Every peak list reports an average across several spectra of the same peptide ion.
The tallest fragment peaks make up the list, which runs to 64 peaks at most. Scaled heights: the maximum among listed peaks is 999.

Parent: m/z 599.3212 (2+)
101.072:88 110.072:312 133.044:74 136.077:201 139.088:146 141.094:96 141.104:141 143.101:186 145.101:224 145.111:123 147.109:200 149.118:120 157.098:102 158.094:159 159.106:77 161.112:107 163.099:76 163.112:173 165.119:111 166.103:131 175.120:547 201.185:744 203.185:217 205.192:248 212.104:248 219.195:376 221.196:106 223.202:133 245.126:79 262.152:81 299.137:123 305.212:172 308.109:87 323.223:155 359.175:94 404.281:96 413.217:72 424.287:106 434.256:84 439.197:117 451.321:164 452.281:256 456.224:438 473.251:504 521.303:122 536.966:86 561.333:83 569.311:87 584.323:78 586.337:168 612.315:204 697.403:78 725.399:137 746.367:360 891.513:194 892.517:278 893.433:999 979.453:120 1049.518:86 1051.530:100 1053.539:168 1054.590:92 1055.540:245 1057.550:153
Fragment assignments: imm(C(cam)) (133.044); y1-NH3 (158.094); y1 (175.120); y2-NH3 (245.126); y2 (262.152); PNS internal (299.137); tag ion (305.212); y3-NH3 (359.175); a1 (424.287); b1 (452.281); y4-NH3 (456.224); y4 (473.251); y5-NH3 (569.311); a2 (584.323); y5 (586.337); b2 (612.315); a3 (697.403); b3 (725.399); y6 (746.367)
Interpretation: [iTRAQ8plex]-FC[Carbamidomethyl]LPNSR (99%)
PTMs: an iTRAQ 8-plex tag on the N-terminus and carbamidomethylation on C2
Molecular formula: C45[13C]7H84N15[15N]O14S
Monoisotopic mass: 1196.6279 Da
Source protein: ATP-dependent Clp protease proteolytic subunit (clpP, P0A6G7)
Order not fixed by the main ion series: P4-N5

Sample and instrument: Sample origin: Escherichia coli. The fragmentation method was HCD.